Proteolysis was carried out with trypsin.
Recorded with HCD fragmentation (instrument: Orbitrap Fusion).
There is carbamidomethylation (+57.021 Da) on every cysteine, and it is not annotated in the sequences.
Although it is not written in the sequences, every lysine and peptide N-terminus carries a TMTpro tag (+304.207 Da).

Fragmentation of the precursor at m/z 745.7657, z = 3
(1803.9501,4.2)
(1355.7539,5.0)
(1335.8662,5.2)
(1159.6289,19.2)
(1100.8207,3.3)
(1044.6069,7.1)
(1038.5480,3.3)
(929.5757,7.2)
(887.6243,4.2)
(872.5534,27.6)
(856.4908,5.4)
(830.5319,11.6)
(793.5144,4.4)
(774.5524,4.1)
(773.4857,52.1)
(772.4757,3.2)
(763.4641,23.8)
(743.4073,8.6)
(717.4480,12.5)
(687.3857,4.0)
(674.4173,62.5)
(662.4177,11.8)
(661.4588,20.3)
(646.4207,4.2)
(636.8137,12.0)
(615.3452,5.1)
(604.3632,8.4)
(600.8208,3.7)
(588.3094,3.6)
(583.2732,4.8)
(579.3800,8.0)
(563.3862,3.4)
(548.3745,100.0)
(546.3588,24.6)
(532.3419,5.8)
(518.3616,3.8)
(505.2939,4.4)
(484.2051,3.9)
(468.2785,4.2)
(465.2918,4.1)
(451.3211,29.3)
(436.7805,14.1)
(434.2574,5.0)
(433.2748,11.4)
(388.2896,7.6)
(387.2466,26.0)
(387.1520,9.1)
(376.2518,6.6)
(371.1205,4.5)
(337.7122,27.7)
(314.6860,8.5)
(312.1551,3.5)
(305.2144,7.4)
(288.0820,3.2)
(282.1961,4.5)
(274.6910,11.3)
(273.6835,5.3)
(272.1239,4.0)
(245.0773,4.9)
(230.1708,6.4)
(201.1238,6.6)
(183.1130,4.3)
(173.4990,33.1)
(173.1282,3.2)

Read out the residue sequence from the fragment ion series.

The precursor ion at m/z 745.7657 carries charge 3+, so its neutral mass is 2234.275 Da.

y ladder as read from the C-terminus, with water plus a proton (19.018) as the base:
y1 451.3211: +432.3033 = K(+304.21)
y2 548.3745: +97.0534 = P
y3 662.4177: +114.0432 = N
y4 763.4641: +101.0464 = T
The last y ion falls 1471.82 short of MH+, which corresponds to unidentified residues

The b ions, taken from the N-terminus, build up from a proton (1.007):
b1 376.2518: +375.2445 = A with the terminal +304.21
b2 433.2748: +57.0230 = G
b3 546.3588: +113.0840 = L/I
b4 674.4173: +128.0585 = Q
b5 773.4857: +99.0684 = V
b6 872.5534: +99.0677 = V
b7 929.5757: +57.0223 = G
b8 1044.6069: +115.0312 = D
b9 1159.6289: +115.0220 = D

Across the two ladders, b 1159.6289 to the complement of y 763.4641: 313.20 = unidentified residues

The steps fix AGLQVVGDD[313.20 Da]TNPK, where a mass stands for residues that they leave open. Any L could be I.

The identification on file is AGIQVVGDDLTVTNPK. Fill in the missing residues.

313.20: LTV, 313.200 by calculation
Whole peptide: calculated 2234.277 Da, measured 2234.275.

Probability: 99%
Assignments: 548.3745 -> y2, 674.4173 -> b4, 773.4857 -> b5, 451.3211 -> y1, 872.5534 -> b6, 546.3588 -> b3, 763.4641 -> y4, 1159.6289 -> b9, 662.4177 -> y3, 433.2748 -> b2, 274.6910 -> y2++, 387.1520 -> int. VGDD, 305.2144 -> cleaved tag, 929.5757 -> b7, 1044.6069 -> b8, 201.1238 -> int. TV, 376.2518 -> b1, 1355.7539 -> b11-H2O, 183.1130 -> int. TV-H2O, 646.4207 -> a4, 272.1239 -> int. VGD, 518.3616 -> a3, 173.1282 -> int. TV-CO, 288.0820 -> int. GDD